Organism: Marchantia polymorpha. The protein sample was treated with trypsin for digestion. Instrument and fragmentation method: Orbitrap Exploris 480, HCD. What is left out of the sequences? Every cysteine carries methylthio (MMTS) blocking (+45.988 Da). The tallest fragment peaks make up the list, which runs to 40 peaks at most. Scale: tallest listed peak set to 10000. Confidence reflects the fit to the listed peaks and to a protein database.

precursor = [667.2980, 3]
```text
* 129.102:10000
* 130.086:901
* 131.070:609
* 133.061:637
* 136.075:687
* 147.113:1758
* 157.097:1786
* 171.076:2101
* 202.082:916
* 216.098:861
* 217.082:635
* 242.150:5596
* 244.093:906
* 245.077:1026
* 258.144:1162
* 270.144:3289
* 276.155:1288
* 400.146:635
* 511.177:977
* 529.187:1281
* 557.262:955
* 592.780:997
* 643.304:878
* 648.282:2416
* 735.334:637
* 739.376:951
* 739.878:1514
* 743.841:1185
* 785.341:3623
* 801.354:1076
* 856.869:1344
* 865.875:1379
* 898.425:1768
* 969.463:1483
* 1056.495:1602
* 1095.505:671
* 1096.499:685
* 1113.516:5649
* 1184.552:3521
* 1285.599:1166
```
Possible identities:
- [Acetyl]-AGVEDSNTAGSALHNEEEK	99%
Molecular formula: C80H126N24O36
Precursor error: -2.2 ppm
Bond coverage: 14 of 18
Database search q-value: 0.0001
Protein: Small ubiquitin-related modifier (AXG93_4324s1380, A0A176W1D5)
Residues whose order the peaks leave open: A1-G2, S6-N7, N15-E17
Matched peaks: 147.113 y1 +K, 276.155 y2 +E, 648.282 y5 +NEE, 785.341 y6 +H, 898.425 y7 +L, 969.463 y8 +A, 1056.495 y9 +S, 1113.516 y10 +G, 557.262 y10^2, 1184.552 y11 +A, 592.780 y11^2, 1285.599 y12 +T, 643.304 y12^2, 743.841 y14^2 +SN, 801.354 y15^2 +D, 865.875 y16^2 +E, 171.076 b2 +[Acetyl]-AG, 270.144 b3 +V, 129.102 y1-H2O, 130.086 y1-NH3, 258.144 y2-H2O, 1095.505 y10-H2O, 735.334 y14-NH3^2, 856.869 y16-H2O^2, 242.150 a3, 157.097 GV internal, 202.082 SN internal, 216.098 NT internal, 217.082 ED-CO internal, 244.093 NE internal, 245.077 ED internal, 1096.499 y10-H2O+i